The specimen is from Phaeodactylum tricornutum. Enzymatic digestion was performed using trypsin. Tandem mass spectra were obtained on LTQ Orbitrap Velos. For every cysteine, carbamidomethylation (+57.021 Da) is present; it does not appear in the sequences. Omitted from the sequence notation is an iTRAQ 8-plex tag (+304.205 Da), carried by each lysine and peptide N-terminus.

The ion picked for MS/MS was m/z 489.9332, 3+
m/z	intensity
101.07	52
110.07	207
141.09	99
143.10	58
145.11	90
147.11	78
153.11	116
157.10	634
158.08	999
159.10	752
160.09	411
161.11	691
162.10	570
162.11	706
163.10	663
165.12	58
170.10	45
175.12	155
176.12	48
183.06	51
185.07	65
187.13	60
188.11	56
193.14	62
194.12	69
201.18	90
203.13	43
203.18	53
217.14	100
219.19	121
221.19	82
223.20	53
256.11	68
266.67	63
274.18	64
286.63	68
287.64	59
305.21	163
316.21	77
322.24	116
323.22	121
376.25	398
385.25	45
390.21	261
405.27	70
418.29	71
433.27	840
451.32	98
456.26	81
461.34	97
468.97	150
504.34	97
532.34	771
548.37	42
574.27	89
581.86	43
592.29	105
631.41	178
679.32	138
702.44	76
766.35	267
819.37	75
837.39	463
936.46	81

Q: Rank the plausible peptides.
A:
#1 QVVASSW(+15.99)GTGR	90%

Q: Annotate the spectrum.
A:
imm. Q: 101.07
y1: 175.12
y5-H2O²⁺: 287.64
y4: 390.21
a1: 405.27
b1: 433.27
a2: 504.34
b2: 532.34
y5-H2O: 574.27
y5: 592.29
b3: 631.41
y6: 679.32
b4: 702.44
y7: 766.35
y8: 837.39
y9: 936.46

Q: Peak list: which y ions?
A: y1, y4, y5, y6, y7, y8 and y9.